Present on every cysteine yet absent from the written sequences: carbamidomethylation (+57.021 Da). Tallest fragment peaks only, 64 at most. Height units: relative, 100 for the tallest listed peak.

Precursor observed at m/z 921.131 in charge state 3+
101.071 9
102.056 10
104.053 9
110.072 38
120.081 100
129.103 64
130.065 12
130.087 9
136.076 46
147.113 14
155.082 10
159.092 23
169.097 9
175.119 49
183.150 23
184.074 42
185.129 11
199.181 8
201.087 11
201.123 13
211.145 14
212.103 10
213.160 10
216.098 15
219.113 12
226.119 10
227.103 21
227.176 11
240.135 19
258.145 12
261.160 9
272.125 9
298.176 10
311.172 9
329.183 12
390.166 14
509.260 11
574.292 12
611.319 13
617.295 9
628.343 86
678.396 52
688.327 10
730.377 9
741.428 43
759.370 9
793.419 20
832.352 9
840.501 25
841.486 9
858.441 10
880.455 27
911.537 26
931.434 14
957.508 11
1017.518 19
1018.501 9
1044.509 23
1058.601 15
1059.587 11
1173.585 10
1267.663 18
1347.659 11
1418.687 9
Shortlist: {"ANPEYLAVNWESSGGGAFAVIPLNER": "good"}
PTMs: none
Protein: Coronin (crn, Q7RXM4)
Position in protein: 42-67
Protein's organism: Neurospora crassa
Measured neutral mass: 2760.371 Da
Stretches of unproven order: A1-L6, N9-A17, P22-E25
Assigned peaks: 102.056: immonium E, 120.081: immonium F, 136.076: immonium Y, 159.092: immonium W, 175.119: y1+, 390.166: PEY internal, 574.292: PEYLA internal, 611.319: y5-NH3+, 628.343: y5+, 688.327: b6+, 741.428: y6+, 759.370: b7+, 840.501: y7+, 858.441: b8+, 911.537: y8+, 1058.601: y9+

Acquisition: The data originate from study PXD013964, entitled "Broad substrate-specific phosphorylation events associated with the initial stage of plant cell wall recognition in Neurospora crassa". Material from Neurospora crassa was analysed. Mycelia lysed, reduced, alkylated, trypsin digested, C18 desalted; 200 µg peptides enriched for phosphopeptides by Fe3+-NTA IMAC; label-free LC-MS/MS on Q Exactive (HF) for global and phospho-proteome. Experimental condition: strain: FGSC 2489; genotype: wild type; medium: Vogel's salts, pre-grown on 2% sucrose; treatment: D-galacturonic acid + L-rhamnose; dose: 1 mM each; time: 2 minute. Enzyme: trypsin.